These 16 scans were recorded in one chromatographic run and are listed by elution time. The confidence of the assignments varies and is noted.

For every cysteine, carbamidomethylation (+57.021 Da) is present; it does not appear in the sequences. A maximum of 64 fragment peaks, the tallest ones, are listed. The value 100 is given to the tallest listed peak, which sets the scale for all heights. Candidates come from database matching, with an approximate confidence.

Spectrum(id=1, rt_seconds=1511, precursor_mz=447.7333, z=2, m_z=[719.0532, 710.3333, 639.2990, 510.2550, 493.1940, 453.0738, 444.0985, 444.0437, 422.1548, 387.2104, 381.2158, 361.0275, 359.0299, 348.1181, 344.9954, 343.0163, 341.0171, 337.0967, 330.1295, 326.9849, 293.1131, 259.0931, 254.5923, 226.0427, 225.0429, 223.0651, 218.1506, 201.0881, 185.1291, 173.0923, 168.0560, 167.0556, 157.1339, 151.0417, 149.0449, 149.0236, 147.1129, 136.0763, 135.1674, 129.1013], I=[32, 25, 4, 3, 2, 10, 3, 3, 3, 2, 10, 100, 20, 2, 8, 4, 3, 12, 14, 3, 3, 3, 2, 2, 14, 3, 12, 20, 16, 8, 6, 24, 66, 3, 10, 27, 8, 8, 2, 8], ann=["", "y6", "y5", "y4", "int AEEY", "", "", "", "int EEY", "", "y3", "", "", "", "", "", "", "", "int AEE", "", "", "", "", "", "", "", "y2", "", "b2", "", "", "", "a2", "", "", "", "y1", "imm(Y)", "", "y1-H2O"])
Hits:
1. ALAEEYAK (0.99)
PTMs: none
Theoretical neutral mass: 893.4494 Da
Measured neutral mass: 893.452 Da
Order not shown by the fragments: A1-L2

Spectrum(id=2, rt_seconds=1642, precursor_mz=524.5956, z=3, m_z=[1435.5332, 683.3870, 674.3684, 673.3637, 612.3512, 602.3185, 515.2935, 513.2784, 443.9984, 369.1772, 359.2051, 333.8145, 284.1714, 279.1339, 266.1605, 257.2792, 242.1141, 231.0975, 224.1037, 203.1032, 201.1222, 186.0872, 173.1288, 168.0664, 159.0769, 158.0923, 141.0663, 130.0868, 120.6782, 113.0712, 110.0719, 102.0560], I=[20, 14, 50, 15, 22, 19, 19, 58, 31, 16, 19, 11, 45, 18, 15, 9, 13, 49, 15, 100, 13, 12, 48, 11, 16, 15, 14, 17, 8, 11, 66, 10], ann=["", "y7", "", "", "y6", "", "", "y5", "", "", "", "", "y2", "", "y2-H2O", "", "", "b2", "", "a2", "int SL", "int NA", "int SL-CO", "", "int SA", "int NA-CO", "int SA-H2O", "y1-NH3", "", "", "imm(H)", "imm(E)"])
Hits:
1. TESLNADSAAVSAAHK (0.90)
PTMs: none
Theoretical neutral mass: 1570.7587 Da
Measured neutral mass: 1570.765 Da
Order not shown by the fragments: T1-E2, S3-A9, S12-A14, H15-K16

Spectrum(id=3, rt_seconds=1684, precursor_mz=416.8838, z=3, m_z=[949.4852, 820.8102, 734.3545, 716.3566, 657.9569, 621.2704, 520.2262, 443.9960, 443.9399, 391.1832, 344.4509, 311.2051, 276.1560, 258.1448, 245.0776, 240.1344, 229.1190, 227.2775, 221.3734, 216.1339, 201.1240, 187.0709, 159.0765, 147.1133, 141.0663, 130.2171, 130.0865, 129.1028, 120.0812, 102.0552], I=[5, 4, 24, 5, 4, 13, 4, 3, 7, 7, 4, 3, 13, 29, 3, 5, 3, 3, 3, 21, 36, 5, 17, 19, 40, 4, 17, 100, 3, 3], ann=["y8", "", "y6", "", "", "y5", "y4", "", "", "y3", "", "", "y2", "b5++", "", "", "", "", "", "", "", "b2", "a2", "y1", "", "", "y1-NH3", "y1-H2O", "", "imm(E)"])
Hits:
1. ADISKLTEDEK (0.99)
PTMs: none
Theoretical neutral mass: 1247.6245 Da
Measured neutral mass: 1247.630 Da
Order not shown by the fragments: A1-D2, S4-K5

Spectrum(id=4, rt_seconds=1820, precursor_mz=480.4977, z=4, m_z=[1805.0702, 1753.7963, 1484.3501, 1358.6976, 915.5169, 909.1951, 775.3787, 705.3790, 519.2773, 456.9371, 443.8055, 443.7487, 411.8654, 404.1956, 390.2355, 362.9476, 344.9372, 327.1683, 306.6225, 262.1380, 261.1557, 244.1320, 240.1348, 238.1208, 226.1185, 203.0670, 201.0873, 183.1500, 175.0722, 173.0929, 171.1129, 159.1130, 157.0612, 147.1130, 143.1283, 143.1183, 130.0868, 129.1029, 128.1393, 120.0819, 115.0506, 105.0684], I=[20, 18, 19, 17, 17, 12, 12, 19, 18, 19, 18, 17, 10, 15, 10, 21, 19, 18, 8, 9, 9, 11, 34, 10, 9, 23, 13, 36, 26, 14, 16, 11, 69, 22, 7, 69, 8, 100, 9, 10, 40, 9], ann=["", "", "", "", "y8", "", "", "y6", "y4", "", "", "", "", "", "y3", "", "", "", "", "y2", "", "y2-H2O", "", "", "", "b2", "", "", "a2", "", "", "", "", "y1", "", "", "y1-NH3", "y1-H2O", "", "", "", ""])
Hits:
1. SDGIAETDKSPISVEKDK (0.90)
PTMs: none
Theoretical neutral mass: 1917.9531 Da
Measured neutral mass: 1917.962 Da
Order not shown by the fragments: S1-D2, G3-S10, P11-I12, S13-V14

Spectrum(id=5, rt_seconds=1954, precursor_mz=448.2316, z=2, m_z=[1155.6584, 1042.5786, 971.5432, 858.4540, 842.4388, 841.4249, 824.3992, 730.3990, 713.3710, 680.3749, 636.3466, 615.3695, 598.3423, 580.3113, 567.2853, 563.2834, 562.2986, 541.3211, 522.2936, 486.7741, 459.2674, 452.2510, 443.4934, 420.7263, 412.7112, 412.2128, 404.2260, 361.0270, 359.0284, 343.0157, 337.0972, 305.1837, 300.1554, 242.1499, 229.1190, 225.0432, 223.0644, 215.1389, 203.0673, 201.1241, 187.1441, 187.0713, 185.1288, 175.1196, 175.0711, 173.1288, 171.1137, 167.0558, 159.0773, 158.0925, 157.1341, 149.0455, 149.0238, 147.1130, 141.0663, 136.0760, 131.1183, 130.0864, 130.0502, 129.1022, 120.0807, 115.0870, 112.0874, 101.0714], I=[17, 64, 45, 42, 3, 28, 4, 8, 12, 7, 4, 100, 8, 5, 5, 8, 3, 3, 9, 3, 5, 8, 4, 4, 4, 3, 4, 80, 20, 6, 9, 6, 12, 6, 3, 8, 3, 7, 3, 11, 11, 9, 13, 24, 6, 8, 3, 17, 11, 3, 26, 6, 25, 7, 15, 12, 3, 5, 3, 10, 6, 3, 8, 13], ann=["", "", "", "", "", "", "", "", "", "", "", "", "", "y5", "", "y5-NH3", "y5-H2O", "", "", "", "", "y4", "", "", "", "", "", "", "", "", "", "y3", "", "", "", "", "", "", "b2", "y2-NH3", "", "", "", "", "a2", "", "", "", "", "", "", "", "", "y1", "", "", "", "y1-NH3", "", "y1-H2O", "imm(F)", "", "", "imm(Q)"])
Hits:
1. DSIQFSAK (0.90)
PTMs: none
Theoretical neutral mass: 894.4447 Da
Measured neutral mass: 894.449 Da
Order not shown by the fragments: D1-S2, S6-A7

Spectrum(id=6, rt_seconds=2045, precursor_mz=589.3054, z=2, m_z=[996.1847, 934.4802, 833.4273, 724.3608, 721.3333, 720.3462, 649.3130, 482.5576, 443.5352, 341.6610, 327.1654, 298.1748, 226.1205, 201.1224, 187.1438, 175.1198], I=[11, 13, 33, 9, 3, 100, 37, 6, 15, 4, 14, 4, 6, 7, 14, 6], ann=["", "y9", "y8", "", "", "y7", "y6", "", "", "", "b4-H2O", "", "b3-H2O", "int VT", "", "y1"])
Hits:
1. GSVTIATNMAGR (0.90)
PTMs: none
Theoretical neutral mass: 1176.5921 Da
Measured neutral mass: 1176.596 Da
Order not shown by the fragments: G1-V3, T7-G11

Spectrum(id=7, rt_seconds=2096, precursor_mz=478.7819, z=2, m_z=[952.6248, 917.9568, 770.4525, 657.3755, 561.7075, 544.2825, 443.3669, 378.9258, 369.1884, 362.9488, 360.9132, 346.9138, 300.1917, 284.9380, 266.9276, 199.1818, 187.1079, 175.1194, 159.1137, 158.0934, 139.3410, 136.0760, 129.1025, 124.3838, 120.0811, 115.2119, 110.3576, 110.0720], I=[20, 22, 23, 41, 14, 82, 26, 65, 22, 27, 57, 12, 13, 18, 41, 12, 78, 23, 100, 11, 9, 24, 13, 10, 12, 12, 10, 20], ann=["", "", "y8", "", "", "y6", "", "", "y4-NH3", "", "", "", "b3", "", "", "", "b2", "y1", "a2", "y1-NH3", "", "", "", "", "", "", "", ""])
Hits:
1. SVLISAPGGR (0.90)
PTMs: none
Theoretical neutral mass: 955.5451 Da
Measured neutral mass: 955.549 Da
Order not shown by the fragments: S1-V2, S5-G9

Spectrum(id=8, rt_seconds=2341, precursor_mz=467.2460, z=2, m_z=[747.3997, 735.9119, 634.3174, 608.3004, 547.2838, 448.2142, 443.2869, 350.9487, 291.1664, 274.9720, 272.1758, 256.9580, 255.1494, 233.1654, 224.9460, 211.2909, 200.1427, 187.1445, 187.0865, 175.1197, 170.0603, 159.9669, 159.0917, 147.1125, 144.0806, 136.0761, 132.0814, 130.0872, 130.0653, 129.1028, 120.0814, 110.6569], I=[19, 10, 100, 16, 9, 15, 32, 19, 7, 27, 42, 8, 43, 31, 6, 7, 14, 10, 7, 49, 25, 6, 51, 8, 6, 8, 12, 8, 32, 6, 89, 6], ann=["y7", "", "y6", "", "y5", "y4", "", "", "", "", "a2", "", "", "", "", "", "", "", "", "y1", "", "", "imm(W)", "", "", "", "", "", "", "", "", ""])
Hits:
1. WLSVSADR (0.99)
PTMs: none
Theoretical neutral mass: 932.4716 Da
Measured neutral mass: 932.477 Da
Order not shown by the fragments: S5-D7

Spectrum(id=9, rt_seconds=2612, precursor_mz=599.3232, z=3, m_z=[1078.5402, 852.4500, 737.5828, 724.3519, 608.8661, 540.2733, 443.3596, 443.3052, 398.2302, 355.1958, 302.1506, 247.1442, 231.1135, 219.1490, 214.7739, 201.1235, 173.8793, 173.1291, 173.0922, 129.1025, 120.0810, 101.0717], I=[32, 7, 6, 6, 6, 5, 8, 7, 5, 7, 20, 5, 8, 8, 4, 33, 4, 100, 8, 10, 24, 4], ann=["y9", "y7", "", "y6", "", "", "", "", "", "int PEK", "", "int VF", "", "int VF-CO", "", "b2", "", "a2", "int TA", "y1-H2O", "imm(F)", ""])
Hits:
1. TVVFTAVPEKGYEVEK (0.90)
PTMs: none
Theoretical neutral mass: 1794.9404 Da
Measured neutral mass: 1794.948 Da
Order not shown by the fragments: T1-V2, V3-V7, P8-E9, G11-K16

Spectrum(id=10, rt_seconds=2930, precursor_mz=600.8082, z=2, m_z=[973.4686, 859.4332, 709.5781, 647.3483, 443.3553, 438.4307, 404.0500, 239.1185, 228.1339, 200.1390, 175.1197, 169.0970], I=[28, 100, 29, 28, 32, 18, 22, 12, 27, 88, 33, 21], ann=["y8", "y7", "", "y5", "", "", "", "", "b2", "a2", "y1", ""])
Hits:
1. NLNPDVLMER (0.90)
PTMs: none
Theoretical neutral mass: 1199.5969 Da
Measured neutral mass: 1199.602 Da
Order not shown by the fragments: N1-L2, P4-D5, V6-E9

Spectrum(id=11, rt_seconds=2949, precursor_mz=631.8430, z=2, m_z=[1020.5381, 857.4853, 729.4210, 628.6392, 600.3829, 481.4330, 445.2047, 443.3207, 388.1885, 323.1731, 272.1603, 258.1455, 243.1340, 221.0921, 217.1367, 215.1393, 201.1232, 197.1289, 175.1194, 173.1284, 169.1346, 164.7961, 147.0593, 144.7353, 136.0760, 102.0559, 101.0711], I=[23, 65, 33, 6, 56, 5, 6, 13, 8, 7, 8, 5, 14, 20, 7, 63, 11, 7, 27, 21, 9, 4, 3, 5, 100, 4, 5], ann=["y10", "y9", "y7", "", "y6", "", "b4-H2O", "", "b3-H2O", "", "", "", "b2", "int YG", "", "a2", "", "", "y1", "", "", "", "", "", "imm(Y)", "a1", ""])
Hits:
1. ELYGAEGAIALR (0.90)
PTMs: none
Theoretical neutral mass: 1261.6667 Da
Measured neutral mass: 1261.671 Da
Order not shown by the fragments: E1-L2, G4-A5, G7-L11

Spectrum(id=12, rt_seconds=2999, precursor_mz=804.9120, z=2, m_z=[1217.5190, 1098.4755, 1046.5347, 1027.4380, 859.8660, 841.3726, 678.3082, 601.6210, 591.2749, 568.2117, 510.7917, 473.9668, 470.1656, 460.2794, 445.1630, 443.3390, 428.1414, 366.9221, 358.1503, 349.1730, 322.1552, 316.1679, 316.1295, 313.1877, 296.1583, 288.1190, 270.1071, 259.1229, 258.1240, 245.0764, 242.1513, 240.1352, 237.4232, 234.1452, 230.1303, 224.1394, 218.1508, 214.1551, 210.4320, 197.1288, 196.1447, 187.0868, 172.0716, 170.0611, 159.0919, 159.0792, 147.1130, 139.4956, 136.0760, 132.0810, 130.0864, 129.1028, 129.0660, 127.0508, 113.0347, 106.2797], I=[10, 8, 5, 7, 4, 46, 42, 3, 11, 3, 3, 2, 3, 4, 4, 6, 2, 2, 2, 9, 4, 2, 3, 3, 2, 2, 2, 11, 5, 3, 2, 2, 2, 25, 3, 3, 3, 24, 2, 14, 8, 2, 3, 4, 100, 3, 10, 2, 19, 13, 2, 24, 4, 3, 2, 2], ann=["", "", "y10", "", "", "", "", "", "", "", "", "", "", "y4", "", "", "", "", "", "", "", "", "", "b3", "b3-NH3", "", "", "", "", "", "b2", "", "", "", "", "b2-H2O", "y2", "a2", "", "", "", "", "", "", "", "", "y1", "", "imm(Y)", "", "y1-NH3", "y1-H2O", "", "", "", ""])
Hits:
1. QIASYGDETALELAK (0.90)
PTMs: none
Theoretical neutral mass: 1607.8043 Da
Measured neutral mass: 1607.809 Da
Order not shown by the fragments: Q1-I2, S4-Y5, G6-L11, E12-L13
Looks chimeric with: GNWEDAEKTGEVAWYSGNADSK (3+), giving 172.0716 b2, 234.1452 y2, 349.1730 y3, 358.1503 b3, 591.2749 y6, 678.3082 y7, 841.3726 y8

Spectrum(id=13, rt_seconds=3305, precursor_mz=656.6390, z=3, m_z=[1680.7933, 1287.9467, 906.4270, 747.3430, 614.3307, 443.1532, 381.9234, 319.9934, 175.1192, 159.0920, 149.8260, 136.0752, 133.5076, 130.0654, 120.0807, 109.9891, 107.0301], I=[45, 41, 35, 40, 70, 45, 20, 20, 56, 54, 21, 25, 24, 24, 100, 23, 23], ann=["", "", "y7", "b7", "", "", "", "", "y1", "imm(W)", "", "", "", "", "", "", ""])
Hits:
1. RMTAGETWESCLEEIR (0.60)
Measured neutral mass: 1966.895 Da

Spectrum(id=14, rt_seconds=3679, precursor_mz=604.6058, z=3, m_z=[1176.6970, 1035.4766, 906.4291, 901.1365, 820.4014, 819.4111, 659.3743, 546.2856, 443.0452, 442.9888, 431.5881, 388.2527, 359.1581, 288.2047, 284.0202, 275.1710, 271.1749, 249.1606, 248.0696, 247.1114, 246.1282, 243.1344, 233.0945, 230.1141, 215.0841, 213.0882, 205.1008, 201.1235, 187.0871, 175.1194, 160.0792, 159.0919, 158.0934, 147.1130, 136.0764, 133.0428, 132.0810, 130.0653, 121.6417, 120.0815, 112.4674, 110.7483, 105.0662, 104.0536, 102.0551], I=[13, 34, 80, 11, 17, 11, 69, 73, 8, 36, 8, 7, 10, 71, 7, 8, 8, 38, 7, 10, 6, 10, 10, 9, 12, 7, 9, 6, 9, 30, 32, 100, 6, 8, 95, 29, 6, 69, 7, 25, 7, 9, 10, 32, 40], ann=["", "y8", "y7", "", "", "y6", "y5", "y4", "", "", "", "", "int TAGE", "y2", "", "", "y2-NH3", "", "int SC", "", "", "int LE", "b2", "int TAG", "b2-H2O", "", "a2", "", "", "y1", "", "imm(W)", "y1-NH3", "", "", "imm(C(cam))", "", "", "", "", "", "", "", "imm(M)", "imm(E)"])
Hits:
1. MTAGETWESCLEEIR (0.99)
PTMs: only the fixed ones
Theoretical neutral mass: 1810.7866 Da
Measured neutral mass: 1810.796 Da
Order not shown by the fragments: M1-T2, A3-W7

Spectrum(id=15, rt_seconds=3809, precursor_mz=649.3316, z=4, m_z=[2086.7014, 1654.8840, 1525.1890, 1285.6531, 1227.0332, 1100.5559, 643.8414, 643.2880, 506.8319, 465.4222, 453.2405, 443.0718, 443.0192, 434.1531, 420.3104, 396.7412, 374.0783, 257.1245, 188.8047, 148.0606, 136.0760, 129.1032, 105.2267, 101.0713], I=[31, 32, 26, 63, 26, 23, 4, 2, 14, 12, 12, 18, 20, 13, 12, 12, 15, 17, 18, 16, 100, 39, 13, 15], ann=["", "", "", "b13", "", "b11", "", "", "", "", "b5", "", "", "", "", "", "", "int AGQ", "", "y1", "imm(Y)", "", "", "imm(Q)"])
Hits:
1. VPAGQLATYQANAAVMGVTADKFAAE (0.60)
Measured neutral mass: 2593.297 Da

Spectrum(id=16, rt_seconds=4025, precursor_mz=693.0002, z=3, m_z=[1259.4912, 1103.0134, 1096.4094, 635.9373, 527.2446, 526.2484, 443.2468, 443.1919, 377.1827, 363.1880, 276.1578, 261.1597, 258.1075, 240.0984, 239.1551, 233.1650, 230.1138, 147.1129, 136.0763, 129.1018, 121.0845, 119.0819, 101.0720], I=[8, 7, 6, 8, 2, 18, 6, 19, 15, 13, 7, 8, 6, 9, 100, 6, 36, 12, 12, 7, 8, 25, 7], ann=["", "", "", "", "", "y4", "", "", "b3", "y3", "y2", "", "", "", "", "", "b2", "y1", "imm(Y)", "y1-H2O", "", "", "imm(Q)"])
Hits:
1. TQFIEQFINESDVYSEK (0.90)
PTMs: none
Theoretical neutral mass: 2075.9688 Da
Measured neutral mass: 2075.979 Da
Order not shown by the fragments: T1-Q2, I4-V13

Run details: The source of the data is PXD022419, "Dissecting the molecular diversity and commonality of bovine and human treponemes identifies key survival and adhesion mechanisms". Recorded for this sample: material: cell pellet. The protease here was trypsin. Instrument: Q Exactive.